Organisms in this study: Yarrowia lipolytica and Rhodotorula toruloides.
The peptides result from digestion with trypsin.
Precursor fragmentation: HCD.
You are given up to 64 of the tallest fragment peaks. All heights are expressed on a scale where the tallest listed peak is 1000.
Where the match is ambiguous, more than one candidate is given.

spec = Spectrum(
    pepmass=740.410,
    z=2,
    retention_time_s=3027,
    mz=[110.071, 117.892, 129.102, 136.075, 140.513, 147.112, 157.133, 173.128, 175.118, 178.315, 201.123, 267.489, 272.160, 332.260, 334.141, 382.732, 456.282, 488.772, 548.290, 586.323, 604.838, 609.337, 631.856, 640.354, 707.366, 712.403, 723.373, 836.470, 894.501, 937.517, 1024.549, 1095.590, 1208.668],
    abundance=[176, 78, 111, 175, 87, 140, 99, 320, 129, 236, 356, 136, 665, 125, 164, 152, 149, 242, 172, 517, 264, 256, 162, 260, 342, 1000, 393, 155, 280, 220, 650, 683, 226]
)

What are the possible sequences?
* SLALASTLHPDGVAK (99%)

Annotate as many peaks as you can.
110.071 H immonium, 129.102 y(1)-H2O, 147.112 y(1), 173.128 a(2), 201.123 b(2), 272.160 b(3), 456.282 b(5), 548.290 y(11)(2+), 586.323 y(6), 604.838 y(12)(2+), 640.354 y(13)(2+), 723.373 y(7), 836.470 y(8), 894.501 b(9), 937.517 y(9), 1024.549 y(10), 1095.590 y(11), 1208.668 y(12)